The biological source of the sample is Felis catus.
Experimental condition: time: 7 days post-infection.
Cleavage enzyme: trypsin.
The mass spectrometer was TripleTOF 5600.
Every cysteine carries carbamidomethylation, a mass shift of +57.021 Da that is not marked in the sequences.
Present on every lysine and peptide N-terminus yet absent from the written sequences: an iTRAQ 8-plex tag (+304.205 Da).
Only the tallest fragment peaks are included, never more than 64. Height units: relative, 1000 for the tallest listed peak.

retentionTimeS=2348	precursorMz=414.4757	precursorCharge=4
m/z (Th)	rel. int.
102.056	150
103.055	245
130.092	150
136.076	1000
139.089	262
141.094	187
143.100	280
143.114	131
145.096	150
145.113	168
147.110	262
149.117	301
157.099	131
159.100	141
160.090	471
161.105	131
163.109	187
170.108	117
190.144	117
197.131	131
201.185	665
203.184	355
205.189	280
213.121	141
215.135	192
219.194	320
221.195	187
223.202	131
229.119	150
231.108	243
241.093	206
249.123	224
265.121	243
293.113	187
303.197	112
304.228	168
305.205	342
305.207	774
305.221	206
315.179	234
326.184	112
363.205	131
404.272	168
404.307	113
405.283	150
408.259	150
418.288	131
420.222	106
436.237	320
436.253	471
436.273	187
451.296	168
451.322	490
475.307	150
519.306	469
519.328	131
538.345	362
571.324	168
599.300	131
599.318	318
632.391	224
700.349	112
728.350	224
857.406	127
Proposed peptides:
1) MYEEFLSK (99%)
Elemental formula: C62[13C]14H119N15[15N]2O21S
Precursor error: -9.7 ppm
Matched intensity: 23%
Bonds covered: 6 of 7
Order not shown by the fragments: F5-L6
Peak assignments: y1 = 451.322 | y2 = 538.345 | b1 = 436.253 | b2 = 599.318 | b3 = 728.350 | b4 = 857.406 | a1 = 408.259 | a2 = 571.324 | imm(E) = 102.056 | imm(Y) = 136.076